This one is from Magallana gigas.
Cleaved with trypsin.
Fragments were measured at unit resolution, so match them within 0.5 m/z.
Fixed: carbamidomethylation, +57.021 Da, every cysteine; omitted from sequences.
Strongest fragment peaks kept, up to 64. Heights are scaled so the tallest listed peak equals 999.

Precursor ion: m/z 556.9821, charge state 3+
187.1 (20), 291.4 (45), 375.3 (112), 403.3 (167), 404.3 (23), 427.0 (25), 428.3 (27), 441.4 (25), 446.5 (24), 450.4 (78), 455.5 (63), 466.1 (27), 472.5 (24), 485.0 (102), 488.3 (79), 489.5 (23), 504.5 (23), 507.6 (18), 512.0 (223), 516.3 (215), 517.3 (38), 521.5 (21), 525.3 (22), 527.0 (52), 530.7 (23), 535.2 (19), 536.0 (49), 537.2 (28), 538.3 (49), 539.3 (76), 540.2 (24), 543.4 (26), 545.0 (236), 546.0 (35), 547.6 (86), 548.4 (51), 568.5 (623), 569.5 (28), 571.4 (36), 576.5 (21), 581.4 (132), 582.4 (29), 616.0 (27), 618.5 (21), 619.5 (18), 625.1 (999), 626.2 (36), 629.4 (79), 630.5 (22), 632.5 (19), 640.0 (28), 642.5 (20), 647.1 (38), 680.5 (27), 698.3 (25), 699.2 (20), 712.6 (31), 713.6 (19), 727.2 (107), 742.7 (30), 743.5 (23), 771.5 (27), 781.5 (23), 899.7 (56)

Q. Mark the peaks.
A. 581.4 y(5); 680.5 y(6); 781.5 y(7); 512.0 y(9)^2; 568.5 y(10)^2; 625.1 y(11)^2; 727.2 y(13)^2; 485.0 y(13)^3; 545.0 b(10)^2; 403.3 b(4)-H2O; 516.3 b(5)-H2O; 404.3 b(4)-H2O 13C; 517.3 b(5)-H2O 13C; 582.4 y(5) 13C

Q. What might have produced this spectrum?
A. ESGFILLQTVPSHIK (99%)

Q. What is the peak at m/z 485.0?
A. m/z 485.0 = y(13)^3; the last 13 residues (GFILLQTVPSHIK), charge 3+.